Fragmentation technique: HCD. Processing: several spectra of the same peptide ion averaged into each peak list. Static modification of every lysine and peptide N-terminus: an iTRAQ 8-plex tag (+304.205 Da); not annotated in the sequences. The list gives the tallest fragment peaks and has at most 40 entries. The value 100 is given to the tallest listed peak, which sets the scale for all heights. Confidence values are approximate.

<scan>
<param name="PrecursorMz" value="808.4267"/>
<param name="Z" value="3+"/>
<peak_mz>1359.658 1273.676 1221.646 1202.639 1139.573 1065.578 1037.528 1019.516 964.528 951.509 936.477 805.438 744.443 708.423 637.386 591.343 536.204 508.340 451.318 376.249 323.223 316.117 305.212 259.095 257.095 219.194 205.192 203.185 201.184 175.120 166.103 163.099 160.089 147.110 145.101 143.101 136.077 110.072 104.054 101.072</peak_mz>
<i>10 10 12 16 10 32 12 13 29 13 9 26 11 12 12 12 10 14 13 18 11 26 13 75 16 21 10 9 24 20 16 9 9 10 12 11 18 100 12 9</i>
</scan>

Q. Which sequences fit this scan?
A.
1. ASQVDMTLAHTGYTAGQVLR: 99%

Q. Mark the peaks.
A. y1 at 175.12 | y7 at 744.44 | y9 at 964.53 | y10 at 1065.58 | y11 at 1202.64 | y12 at 1273.68 | b1 at 376.25 | b3 at 591.34 | b5 at 805.44 | b6 at 936.48 | b7 at 1037.53 | b9 at 1221.65 | b7-H2O at 1019.52 | Q immonium at 101.07 | M immonium at 104.05 | H immonium at 110.07 | Y immonium at 136.08 | tag ion at 305.21